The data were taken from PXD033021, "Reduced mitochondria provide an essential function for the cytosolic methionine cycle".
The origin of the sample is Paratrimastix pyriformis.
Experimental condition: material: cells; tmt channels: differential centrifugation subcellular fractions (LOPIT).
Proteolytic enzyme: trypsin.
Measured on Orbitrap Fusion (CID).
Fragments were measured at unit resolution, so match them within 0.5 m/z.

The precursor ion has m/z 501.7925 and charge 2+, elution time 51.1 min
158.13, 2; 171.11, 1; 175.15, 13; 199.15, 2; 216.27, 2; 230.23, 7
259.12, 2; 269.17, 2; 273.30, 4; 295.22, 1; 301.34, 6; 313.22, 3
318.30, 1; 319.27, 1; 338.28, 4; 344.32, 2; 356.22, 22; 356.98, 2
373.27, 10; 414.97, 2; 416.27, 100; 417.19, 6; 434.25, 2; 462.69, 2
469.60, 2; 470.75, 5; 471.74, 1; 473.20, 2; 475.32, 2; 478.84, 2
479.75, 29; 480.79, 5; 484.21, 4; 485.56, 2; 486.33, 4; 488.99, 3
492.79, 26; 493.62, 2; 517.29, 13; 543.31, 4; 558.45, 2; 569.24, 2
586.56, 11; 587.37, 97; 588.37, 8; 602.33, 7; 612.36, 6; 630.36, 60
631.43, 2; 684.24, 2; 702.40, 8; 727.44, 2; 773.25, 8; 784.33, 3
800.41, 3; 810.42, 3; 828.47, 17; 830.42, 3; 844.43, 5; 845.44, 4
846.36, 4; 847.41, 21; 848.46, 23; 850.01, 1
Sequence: [TMT6plex]-ADTLPTR
Confidence: confident
Mods: a TMT 6/10/11-plex tag on the N-terminus
Formula: C40[13C]4H76N11[15N]O14
Theoretical neutral mass: 1001.5708 Da
Precursor error: -0.4 ppm
Source protein: Ribosome biogenesis protein BOP1 (PAPYR_6258, A0ABQ8UIA5)
Observed mass: 1001.570 Da
Order not shown by the fragments: none
Ions assigned: y1 = 175.15, a1 = 273.30, b1 = 301.34, y3-NH3 = 356.22, y3 = 373.27, b2 = 416.27, b2 M+1 = 417.19, y4 = 486.33, precursor-H2O^2+ = 492.79, b3 = 517.29, y5 = 587.37, y5 M+1 = 588.37, b4-H2O = 612.36, b4 = 630.36, b4 M+1 = 631.43, y6 = 702.40, b5 = 727.44, b6-H2O = 810.42, b6 = 828.47